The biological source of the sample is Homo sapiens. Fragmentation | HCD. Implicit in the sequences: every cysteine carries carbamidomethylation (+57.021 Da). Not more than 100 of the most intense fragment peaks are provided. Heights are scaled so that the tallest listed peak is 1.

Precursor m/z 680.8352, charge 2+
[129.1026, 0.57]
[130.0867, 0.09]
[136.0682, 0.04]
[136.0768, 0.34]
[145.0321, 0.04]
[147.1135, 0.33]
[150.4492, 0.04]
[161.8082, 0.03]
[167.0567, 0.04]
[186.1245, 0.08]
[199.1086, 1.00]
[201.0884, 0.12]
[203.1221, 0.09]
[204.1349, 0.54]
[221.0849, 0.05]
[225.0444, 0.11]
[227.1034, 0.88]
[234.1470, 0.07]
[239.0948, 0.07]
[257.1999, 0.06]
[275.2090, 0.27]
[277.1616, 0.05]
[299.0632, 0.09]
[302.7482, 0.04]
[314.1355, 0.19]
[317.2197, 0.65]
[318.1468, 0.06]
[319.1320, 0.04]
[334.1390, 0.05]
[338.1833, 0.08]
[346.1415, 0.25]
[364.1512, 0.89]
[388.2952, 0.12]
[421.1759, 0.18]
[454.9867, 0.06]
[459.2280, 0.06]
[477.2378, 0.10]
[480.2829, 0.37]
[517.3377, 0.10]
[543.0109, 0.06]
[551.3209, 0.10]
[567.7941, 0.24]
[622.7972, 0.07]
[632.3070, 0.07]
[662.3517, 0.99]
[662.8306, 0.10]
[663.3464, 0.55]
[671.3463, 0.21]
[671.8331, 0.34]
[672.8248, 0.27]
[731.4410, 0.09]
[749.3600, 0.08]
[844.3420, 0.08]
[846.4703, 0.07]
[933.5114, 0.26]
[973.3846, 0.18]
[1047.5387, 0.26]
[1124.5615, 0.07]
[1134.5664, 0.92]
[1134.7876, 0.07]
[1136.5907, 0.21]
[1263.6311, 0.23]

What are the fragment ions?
{"147.1135": "y(1)", "275.2090": "y(2)", "388.2952": "y(3)", "517.3377": "y(4)", "731.4410": "y(6)", "846.4703": "y(7)", "933.5114": "y(8)", "1047.5387": "y(9)", "1134.5664": "y(10)", "567.7941": "y(10)²⁺", "1263.6311": "y(11)", "632.3070": "y(11)²⁺", "227.1034": "b(2)", "314.1355": "b(3)", "844.3420": "b(8)", "973.3846": "b(9)", "129.1026": "y(1)-H2O", "130.0867": "y(1)-NH3", "257.1999": "y(2)-H2O", "199.1086": "a(2)", "671.8331": "precursor-H2O²⁺"}

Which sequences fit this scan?
PESNSDVDQ[Deamidated]LKK [high]

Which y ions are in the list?
y1, y2, y3, y4, y6, y7, y8, y9, y10 and y11.

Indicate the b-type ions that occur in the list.
b2, b3, b8 and b9.

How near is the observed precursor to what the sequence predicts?
The theoretical m/z is 680.8332, which gives an error of +3.0 ppm.

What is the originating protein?
Protection of telomeres protein 1 (POT1, Q9NUX5), residues 279 to 290.